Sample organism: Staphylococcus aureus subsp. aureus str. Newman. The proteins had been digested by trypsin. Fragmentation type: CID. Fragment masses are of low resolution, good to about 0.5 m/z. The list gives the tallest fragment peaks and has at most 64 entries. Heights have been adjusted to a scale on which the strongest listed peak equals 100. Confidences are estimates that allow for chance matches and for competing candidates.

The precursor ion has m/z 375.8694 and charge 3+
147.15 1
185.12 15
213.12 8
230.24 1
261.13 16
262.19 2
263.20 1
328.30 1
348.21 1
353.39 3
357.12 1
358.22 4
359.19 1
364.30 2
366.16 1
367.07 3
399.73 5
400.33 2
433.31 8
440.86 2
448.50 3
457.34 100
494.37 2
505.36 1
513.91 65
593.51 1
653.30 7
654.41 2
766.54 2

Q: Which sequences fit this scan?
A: VIDFFKDNK
Probability: 99%

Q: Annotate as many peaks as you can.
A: 261.13 (y2), 399.73 (y6(2+)), 457.34 (y7(2+)), 513.91 (y8(2+)), 213.12 (b2), 433.31 (b7(2+)), 358.22 (y3-H2O), 185.12 (a2), 359.19 (y3-H2O 13C)

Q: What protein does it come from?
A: Glycosyl transferase, group 1 family protein (NWMN_0906, A0A0H3K7W9), residues 131 to 139.

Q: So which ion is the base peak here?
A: m/z 457.34: y7(2+), the last 7 residues (DFFKDNK), charge 2+.

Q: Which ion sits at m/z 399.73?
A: The ion y6(2+) gives the peak at m/z 399.73; it corresponds to the last 6 residues (FFKDNK), charge 2+.

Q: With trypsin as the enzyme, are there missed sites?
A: Missed after K6; count 1.